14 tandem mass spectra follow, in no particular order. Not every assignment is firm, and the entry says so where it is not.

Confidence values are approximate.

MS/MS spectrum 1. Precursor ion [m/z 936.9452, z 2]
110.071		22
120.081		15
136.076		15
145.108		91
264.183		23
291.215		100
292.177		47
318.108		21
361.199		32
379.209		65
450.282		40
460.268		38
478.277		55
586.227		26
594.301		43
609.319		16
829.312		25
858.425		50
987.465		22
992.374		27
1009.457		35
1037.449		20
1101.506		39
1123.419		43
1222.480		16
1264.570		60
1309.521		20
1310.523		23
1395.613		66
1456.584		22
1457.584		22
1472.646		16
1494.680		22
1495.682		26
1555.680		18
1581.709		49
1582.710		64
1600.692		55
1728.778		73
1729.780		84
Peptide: (itraq4)-FSVMYNEQMASQK(itraq4), carrying a sodium ion in place of a proton (+21.982 Da) at an undetermined site - probable, 90%
Annotated peaks: F immonium at 120.08, Y immonium at 136.08, cleaved tag at 145.11, a1 at 264.18, y1 at 291.22, b1 at 292.18, b2-18 at 361.20, b2 at 379.21, a3 at 450.28, b3-18 at 460.27, b3 at 478.28, b4 at 609.32, y7 at 987.47, a7 at 1009.46, b7 at 1037.45, y8 at 1101.51, y9 at 1264.57, y10 at 1395.61, y11 at 1494.68, y11 M+1 at 1495.68, y12 at 1581.71, y12 M+1 at 1582.71

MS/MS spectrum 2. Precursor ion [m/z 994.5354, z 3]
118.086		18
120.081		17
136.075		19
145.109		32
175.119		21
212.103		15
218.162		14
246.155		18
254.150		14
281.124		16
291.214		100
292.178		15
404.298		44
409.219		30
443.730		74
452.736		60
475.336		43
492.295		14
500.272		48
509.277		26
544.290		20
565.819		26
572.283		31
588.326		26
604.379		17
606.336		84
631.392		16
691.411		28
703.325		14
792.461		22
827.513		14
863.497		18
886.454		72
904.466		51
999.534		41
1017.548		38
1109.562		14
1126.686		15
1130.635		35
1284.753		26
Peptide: (itraq4)-FISNPNSIILAVTAANTDMATSEALK(itraq4) isolated at M+1 - secure, 98%
Annotated peaks: F immonium at 120.08, cleaved tag at 145.11, NP internal at 212.10, y1 at 291.21, b1 at 292.18, y2 at 404.30, y3 at 475.34, b3 at 492.30, b4-18 at 588.33, y4 at 604.38, b4 at 606.34, y5 at 691.41, y6 at 792.46, y7 at 863.50, b7-18 at 886.45, b7 at 904.47, b8-18 at 999.53, b8 at 1017.55, y9 at 1109.56, b9 at 1130.64

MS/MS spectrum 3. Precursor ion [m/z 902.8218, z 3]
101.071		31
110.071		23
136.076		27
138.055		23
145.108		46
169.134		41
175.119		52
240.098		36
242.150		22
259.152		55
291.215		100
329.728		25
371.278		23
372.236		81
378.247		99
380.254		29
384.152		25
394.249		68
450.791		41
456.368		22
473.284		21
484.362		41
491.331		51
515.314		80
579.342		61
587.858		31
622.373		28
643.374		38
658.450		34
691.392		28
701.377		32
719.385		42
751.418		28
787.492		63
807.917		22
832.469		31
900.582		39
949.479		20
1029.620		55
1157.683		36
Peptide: (itraq4)-K(itraq4)LQELEQQLQAQNDEMLSK(itraq4) isolated at M+1 - secure, 98%
Annotated peaks: Q immonium at 101.07, cleaved tag at 145.11, LQ internal at 242.15, y1 at 291.22, b3^2 at 329.73, y2 at 378.25, b4^2 at 394.25, b5^2 at 450.79, y3 at 491.33, b6^2 at 515.31, b7^2 at 579.34, y4 at 622.37, b8^2 at 643.37, b3 at 658.45, y5 at 751.42, b4 at 787.49, b5 at 900.58, b6 at 1029.62, b7 at 1157.68

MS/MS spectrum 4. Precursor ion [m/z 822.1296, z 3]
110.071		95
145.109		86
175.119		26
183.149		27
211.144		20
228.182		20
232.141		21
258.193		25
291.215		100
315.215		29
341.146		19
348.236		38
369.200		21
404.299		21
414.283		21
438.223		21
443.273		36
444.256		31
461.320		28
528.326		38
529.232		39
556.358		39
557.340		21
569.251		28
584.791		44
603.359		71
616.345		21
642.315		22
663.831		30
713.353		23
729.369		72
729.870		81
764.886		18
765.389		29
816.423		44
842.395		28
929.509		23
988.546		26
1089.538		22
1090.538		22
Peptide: (itraq4)-LSNTLSLDIHENHSLALLGK(itraq4) isolated at M+1 - uncertain, 45%; (itraq4)-LNALPPPLTPYPSENIPSQK(itraq4) - outside chance, 25%; (itraq4)-LSNTLSLDIHEN(deam)HSLALLGK(itraq4) - outside chance, 10%
Annotated peaks (top candidate): H immonium at 110.07, cleaved tag at 145.11, b1 at 258.19, y1 at 291.22, y2 at 348.24, y3 at 461.32, b8 at 988.55

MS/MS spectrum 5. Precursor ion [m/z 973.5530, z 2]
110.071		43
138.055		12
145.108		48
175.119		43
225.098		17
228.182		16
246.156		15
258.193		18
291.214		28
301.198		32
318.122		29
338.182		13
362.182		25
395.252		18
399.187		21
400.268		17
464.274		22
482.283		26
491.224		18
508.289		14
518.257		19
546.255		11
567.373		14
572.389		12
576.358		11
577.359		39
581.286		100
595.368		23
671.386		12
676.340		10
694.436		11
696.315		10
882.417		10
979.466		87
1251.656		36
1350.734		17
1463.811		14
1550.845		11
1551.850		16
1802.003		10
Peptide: (itraq4)-LHSLVK(itraq4)PSVDFVC(cam)R isolated at M+1 - secure, 99%
Annotated peaks: H immonium at 110.07, cleaved tag at 145.11, y1 at 175.12, HS internal at 225.10, b1 at 258.19, y2-17 at 318.12, HSL internal at 338.18, b2 at 395.25, PSVD internal at 399.19, b3-18 at 464.27, b3 at 482.28, PSVDF internal at 546.26, a4 at 567.37, SLVK(itraq4) internal at 572.39, b4-18 at 577.36, y4 at 581.29, b4 at 595.37, b5 at 694.44, y5 at 696.32, y7 at 882.42, y8 at 979.47, y9 at 1251.66, y10 at 1350.73, y11 at 1463.81, y12 at 1550.85, y12 M+1 at 1551.85

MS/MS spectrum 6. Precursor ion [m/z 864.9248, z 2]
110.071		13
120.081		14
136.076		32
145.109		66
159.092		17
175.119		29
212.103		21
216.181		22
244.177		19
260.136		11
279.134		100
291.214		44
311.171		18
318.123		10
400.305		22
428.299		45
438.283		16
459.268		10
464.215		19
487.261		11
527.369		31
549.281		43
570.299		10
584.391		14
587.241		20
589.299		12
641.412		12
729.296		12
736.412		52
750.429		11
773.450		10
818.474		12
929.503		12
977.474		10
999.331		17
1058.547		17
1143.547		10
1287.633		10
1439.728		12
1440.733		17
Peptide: (itraq4)-IGIVGGC(cam)QEYTGAPY - secure, 99%
Annotated peaks: Y immonium at 136.08, cleaved tag at 145.11, y2 at 279.13, a3 at 400.31, b3 at 428.30, b4 at 527.37, b5 at 584.39, b6 at 641.41, b8 at 929.50, b9 at 1058.55

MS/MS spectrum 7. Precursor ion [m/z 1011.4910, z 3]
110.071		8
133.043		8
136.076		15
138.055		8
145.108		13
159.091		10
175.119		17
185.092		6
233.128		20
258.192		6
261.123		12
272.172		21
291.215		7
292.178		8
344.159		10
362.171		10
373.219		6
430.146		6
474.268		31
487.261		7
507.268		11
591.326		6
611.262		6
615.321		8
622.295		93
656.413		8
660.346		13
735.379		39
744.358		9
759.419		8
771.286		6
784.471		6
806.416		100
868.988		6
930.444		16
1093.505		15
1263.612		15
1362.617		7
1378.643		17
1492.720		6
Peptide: (itraq4)-FNTDIAPYTTC(cam)LIN(deam)GIYWEQNTPR - probable, 90%
Annotated peaks: C(cam) immonium at 133.04, Y immonium at 136.08, cleaved tag at 145.11, W immonium at 159.09, y1 at 175.12, PY-28 internal at 233.13, PY internal at 261.12, y2 at 272.17, b1 at 292.18, QNT internal at 344.16, PYT internal at 362.17, y3 at 373.22, y4 at 487.26, b3 at 507.27, y5 at 615.32, b4 at 622.30, b5 at 735.38, y6 at 744.36, b6 at 806.42, y7 at 930.44, y8 at 1093.51, y10 at 1263.61, y11 at 1378.64

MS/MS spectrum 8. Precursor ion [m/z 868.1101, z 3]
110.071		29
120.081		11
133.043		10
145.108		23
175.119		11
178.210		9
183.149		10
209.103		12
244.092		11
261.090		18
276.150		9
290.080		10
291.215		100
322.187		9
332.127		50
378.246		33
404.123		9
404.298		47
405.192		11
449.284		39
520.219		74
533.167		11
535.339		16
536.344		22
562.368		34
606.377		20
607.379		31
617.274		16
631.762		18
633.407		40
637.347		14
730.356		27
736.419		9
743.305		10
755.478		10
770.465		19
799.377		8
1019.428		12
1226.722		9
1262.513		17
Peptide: (itraq4)-MEDPIC(cam)ENEILETLHAIASK(itraq4) isolated at M+1 - secure, 99%
Annotated peaks: H immonium at 110.07, C(cam) immonium at 133.04, cleaved tag at 145.11, HA internal at 209.10, EN internal at 244.09, b1 at 276.15, C(cam)E internal at 290.08, y1 at 291.22, LHA internal at 322.19, y2 at 378.25, C(cam)EN internal at 404.12, b2 at 405.19, y3 at 449.28, b3 at 520.22, C(cam)ENE internal at 533.17, y4 at 562.37, b4 at 617.27, y5 at 633.41, b5 at 730.36, PIC(cam)ENE internal at 743.31, y6 at 770.47, b7 at 1019.43, y10 at 1226.72, b9 at 1262.51

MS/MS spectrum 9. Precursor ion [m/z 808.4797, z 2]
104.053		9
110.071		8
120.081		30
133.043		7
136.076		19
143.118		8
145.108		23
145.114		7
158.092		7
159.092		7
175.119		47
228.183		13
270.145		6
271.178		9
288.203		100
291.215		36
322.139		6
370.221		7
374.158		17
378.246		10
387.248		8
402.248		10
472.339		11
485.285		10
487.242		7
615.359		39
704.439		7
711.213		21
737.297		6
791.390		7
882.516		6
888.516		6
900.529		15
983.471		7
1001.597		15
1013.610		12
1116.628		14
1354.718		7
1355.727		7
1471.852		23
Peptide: (itraq4)-KNIDLTAIISDLR - probable, 95%
Annotated peaks: cleaved tag at 145.11, y1-17 at 158.09, y1 at 175.12, y2-17 at 271.18, y2 at 288.20, b2-17 at 370.22, b2 at 387.25, a3 at 472.34, b4 at 615.36, b7-18 at 882.52, y8 at 888.52, b7 at 900.53, y9 at 1001.60, b8 at 1013.61, y10 at 1116.63

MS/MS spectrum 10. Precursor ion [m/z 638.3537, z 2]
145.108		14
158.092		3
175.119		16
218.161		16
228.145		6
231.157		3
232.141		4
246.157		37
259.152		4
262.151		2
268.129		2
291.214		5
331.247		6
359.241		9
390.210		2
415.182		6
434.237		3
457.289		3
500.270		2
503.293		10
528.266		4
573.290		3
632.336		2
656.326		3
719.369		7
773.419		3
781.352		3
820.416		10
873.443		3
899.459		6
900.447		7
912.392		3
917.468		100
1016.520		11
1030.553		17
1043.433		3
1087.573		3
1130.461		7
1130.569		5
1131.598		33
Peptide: (itraq4)-TIPTSELQSR - secure, 99%
Annotated peaks: cleaved tag at 145.11, y1-17 at 158.09, y1 at 175.12, a1 at 218.16, b1 at 246.16, y2 at 262.15, a2 at 331.25, b2 at 359.24, y3 at 390.21, PTSE internal at 415.18, y4 at 503.29, PTSEL internal at 528.27, y5 at 632.34, PTSELQ internal at 656.33, y6 at 719.37, b6 at 773.42, y7 at 820.42, y8-18 at 899.46, y8-17 at 900.45, y8 at 917.47, y9 at 1030.55

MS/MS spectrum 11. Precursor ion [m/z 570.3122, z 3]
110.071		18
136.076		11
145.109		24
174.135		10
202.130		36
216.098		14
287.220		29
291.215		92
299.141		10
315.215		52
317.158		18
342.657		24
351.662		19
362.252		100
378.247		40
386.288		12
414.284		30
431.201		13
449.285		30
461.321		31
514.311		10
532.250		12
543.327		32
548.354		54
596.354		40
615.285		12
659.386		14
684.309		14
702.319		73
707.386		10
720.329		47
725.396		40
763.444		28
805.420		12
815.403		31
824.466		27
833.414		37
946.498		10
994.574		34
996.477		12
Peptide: (itraq4)-GN(deam)NTTSLLSQSVAK(itraq4) - probable, 90%; (itraq4)-GNN(deam)TTSLLSQSVAK(itraq4) - outside chance, 5%
Too few site-determining ions to place the modification firmly.
Annotated peaks (top candidate): cleaved tag at 145.11, a1 at 174.14, b1 at 202.13, NT internal at 216.10, y1 at 291.22, b2 at 317.16, y2 at 362.25, b3 at 431.20, y3 at 461.32, b4 at 532.25, y4 at 548.35, b5-18 at 615.29, y5-17 at 659.39, b6-18 at 702.32, b6 at 720.33, y6 at 763.44, a7 at 805.42, b7-18 at 815.40, b7 at 833.41, b8 at 946.50

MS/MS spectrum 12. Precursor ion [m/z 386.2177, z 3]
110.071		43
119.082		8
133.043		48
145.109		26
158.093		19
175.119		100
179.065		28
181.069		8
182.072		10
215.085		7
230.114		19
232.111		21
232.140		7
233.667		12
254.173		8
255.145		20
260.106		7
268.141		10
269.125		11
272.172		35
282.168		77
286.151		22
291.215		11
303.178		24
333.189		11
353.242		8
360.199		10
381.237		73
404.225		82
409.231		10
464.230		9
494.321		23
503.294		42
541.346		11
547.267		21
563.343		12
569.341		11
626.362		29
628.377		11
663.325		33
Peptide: (itraq4)-HVLC(cam)VTQR - secure, 99%
Annotated peaks: H immonium at 110.07, C(cam) immonium at 133.04, cleaved tag at 145.11, y1-17 at 158.09, y1 at 175.12, TQ internal at 230.11, C(cam)V-28 internal at 232.11, a1 at 254.17, C(cam)V internal at 260.11, b1 at 282.17, y2-17 at 286.15, y2 at 303.18, a2 at 353.24, b2 at 381.24, y3 at 404.23, b3 at 494.32, y4 at 503.29, y5 at 663.33

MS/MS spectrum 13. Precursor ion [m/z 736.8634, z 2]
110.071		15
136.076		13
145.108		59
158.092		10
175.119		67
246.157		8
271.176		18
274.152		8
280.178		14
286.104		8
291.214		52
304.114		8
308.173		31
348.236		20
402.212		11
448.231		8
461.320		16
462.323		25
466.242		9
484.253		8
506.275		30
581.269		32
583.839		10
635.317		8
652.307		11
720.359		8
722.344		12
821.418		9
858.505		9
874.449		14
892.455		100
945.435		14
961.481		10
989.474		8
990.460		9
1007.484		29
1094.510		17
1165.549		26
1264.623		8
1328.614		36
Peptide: (itraq4)-YASN(deam)AVSESMIR - secure, 99%
Annotated peaks: Y immonium at 136.08, cleaved tag at 145.11, y1-17 at 158.09, y1 at 175.12, y2-17 at 271.18, a1 at 280.18, SES-18 internal at 286.10, SES internal at 304.11, b1 at 308.17, y3-17 at 402.21, b3-18 at 448.23, b3 at 466.24, y4 at 506.28, b4 at 581.27, y5 at 635.32, b5 at 652.31, y6 at 722.34, y7 at 821.42, y8-18 at 874.45, y8 at 892.46, y9-18 at 989.47, y9-17 at 990.46, y9 at 1007.48, y10 at 1094.51, y11 at 1165.55

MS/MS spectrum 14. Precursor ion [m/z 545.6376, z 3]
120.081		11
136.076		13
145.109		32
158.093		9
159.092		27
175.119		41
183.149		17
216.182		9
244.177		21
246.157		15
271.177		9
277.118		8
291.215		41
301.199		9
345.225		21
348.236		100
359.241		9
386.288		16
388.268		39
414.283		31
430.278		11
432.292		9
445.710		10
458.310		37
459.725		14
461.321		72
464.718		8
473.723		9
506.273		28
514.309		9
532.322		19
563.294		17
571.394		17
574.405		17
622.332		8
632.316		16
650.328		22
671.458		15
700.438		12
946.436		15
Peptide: (itraq4)-VFDGSST(-h2o)SGPLLGK(itraq4) - outside chance, 35%; (itraq4)-VFDGSS(-h2o)TSGPLLGK(itraq4) - outside chance, 25%; (itraq4)-VFDGSSTS(-h2o)GPLLGK(itraq4) - outside chance, 25%
Too few site-determining ions to place the modification firmly.
Annotated peaks (top candidate): F immonium at 120.08, cleaved tag at 145.11, a1 at 216.18, b1 at 244.18, y1 at 291.22, y2 at 348.24, y3 at 461.32, b3 at 506.27, b4 at 563.29, y4 at 574.41, a5 at 622.33, b5-18 at 632.32, b5 at 650.33, y5 at 671.46, b9-18 at 946.44

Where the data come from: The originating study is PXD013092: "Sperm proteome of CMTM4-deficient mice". The sample was sourced from Mus musculus. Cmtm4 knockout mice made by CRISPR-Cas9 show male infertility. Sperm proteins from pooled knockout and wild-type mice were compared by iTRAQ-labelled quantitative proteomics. Protease used: trypsin. Measurements were performed with Q Exactive as the instrument.